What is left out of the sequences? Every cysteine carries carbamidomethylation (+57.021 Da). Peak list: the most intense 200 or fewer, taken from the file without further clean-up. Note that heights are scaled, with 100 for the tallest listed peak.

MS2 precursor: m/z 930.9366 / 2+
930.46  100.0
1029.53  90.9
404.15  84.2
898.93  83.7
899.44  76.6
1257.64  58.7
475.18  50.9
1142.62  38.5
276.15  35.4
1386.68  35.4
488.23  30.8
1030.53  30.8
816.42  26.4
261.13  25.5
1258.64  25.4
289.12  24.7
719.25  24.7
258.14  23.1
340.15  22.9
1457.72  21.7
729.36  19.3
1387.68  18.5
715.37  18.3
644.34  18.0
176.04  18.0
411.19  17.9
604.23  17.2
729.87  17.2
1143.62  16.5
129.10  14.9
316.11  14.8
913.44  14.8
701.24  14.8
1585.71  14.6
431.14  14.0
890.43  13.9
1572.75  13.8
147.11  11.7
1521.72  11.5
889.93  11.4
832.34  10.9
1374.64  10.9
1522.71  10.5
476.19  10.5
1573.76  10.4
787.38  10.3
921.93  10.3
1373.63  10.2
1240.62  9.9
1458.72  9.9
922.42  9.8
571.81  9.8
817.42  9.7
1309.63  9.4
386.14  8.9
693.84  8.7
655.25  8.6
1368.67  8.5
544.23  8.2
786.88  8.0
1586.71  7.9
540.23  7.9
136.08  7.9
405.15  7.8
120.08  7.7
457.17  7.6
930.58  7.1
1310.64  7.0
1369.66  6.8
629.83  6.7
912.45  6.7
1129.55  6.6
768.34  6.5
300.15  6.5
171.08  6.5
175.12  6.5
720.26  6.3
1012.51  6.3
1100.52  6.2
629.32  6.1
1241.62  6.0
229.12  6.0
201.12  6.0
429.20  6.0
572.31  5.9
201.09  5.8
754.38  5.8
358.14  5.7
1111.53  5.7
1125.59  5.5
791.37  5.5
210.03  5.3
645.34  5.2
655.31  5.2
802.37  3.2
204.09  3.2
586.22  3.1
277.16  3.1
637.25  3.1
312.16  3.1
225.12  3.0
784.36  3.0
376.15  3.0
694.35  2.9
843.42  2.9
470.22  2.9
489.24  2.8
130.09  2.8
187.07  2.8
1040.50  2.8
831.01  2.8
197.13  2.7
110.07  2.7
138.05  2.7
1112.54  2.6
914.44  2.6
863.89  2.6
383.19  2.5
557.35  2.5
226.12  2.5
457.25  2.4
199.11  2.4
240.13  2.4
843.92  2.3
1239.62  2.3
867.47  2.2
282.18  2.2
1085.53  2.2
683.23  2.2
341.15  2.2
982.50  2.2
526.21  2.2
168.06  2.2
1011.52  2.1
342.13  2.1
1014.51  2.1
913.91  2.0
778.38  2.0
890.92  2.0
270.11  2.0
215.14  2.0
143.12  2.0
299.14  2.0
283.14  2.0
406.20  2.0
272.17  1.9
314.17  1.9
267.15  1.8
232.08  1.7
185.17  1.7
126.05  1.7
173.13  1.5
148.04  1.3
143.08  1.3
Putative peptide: [Formyl]-M[Oxidation]LDAEDIVNTARPDEK (prob. 90%)
Mods: formylation on the N-terminus and oxidation on M1 | Calculated mass: 1859.8571 Da | From protein: Alpha-actinin-4 (ACTN4, O43707) | Protein positions: 240-255 | Precursor neutral mass: 1859.859 Da | Residues whose order the peaks leave open: V8-N9, P13-D14
Fragment assignments: 129.10 y1-H2O, 130.09 y1-NH3, 147.11 y1, 148.04 a1, 176.04 b1, 187.07 int(DA), 201.09 int(AE), 201.12 int(LD-CO), 225.12 b2-CH4SO, 229.12 int(LD), 258.14 y2-H2O, 261.13 a2, 276.15 y2, 277.16 y2 iso1, 289.12 b2, 300.15 int(LDA), 316.11 int(DAE), 340.15 b3-CH4SO, 342.13 int(PDE), 376.15 a3, 386.14 b3-H2O, 404.15 b3, 405.15 b3 iso1, 411.19 b4-CH4SO, 429.20 int(LDAE), 431.14 int(DAED), 457.17 b4-H2O, 470.22 y4-H2O, 475.18 b4, 476.19 b4 iso1, 488.23 y4, 489.24 y4 iso1, 540.23 b5-CH4SO, 571.81 y10++, 572.31 y10++ iso1, 586.22 b5-H2O, 604.23 b5, 629.32 y11++, 629.83 y11++ iso1, 644.34 y5, 645.34 y5 iso1, 655.25 b6-CH4SO, 693.84 y12++, 694.35 y12++ iso1, 701.24 b6-H2O, 715.37 y6, 719.25 b6, 720.26 b6 iso1, 729.36 y13++, 729.87 y13++ iso1, 768.34 b7-CH4SO, 784.36 b14-H2O++, 786.88 y14++, 787.38 y14++ iso1, 816.42 y7, 817.42 y7 iso1, 832.34 b7, 843.42 y15++, 843.92 y15++ iso1, 898.93 precursor-CH4SO++, 899.44 precursor-CH4SO++ iso1, 912.45 y8-H2O, 913.44 y8-NH3, 914.44 y8-NH3 iso1, 921.93 precursor-H2O++, 922.42 precursor-NH3++, 1011.52 y9-H2O, 1012.51 y9-NH3, 1029.53 y9, 1030.53 y9 iso1, 1125.59 y10-NH3, 1142.62 y10, 1143.62 y10 iso1, 1240.62 y11-NH3, 1241.62 y11-NH3 iso1, 1257.64 y11, 1258.64 y11 iso1, 1309.63 b12-CH4SO, 1310.64 b12-CH4SO iso1, 1368.67 y12-H2O, 1373.63 b12, 1374.64 b12 iso1, 1386.68 y12, 1387.68 y12 iso1, 1457.72 y13, 1458.72 y13 iso1, 1521.72 b14-CH4SO, 1522.71 b14-CH4SO iso1, 1572.75 y14, 1573.76 y14 iso1, 1585.71 b14, 1586.71 b14 iso1

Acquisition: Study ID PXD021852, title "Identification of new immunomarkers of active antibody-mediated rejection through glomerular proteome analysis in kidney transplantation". Material from Homo sapiens was analysed. The proteins had been digested by trypsin. MS used: Orbitrap Fusion Lumos.